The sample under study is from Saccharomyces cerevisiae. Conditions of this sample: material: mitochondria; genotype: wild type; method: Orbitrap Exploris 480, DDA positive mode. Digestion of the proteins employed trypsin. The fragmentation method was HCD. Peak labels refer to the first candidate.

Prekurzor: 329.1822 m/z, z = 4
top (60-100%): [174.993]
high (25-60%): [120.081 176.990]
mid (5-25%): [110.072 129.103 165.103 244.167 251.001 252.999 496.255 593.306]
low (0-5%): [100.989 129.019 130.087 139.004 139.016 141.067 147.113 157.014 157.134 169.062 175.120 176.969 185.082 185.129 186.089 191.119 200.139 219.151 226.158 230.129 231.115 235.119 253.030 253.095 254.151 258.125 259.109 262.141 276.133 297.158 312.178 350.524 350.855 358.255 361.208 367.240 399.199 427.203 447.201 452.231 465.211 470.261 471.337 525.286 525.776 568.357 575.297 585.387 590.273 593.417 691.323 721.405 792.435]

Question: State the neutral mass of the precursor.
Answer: Subtract 1.00728 from the m/z and multiply the result by 4: 1312.700 Da.

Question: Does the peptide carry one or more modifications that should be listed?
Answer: No, there is none to report.

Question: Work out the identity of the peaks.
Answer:
| m/z | ion |
|---|---|
| 110.072 | H immonium |
| 120.081 | F immonium |
| 129.103 | y_1-H2O |
| 130.087 | y_1-NH3 |
| 147.113 | y_1 |
| 219.151 | a_2 |
| 262.141 | y_2 |
| 297.158 | y_5 2+ |
| 361.208 | b_6 2+ |
| 399.199 | y_3 |
| 447.201 | int. PPHD |
| 470.261 | y_8 2+ |
| 496.255 | y_4 |
| 525.286 | y_9-H2O 2+ |
| 525.776 | y_9-NH3 2+ |
| 575.297 | b_5-H2O |
| 593.306 | b_5 |
| 721.405 | b_6 |
| 792.435 | y_7 |

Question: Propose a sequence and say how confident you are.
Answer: VFQFAKPPHDK (confidence 0.99)